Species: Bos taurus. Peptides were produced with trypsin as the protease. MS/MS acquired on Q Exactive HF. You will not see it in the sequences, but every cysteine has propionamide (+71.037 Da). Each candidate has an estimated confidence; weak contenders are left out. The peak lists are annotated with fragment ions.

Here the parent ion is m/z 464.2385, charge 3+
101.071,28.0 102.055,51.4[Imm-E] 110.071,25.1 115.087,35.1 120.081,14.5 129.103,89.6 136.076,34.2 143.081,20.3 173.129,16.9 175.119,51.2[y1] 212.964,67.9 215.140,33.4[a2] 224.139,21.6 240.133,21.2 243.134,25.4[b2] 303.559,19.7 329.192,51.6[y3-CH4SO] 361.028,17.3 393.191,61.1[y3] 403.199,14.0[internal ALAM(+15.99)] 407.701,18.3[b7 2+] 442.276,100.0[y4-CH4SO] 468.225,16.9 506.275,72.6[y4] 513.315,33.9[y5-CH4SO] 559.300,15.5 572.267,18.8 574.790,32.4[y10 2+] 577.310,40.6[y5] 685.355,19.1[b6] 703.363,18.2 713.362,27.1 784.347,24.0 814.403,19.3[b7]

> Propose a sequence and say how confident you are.
LEKAENEALAM(+15.99)R (prob. 99%)

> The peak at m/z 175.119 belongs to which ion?
The m/z 175.119 peak is y1, meaning the last residue (R), charge 1+.

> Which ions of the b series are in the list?
b2, b6 and b7.

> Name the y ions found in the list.
y1, y3, y4, y5 and y10.

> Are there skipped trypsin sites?
No cut occurred after K3, so the count is 1.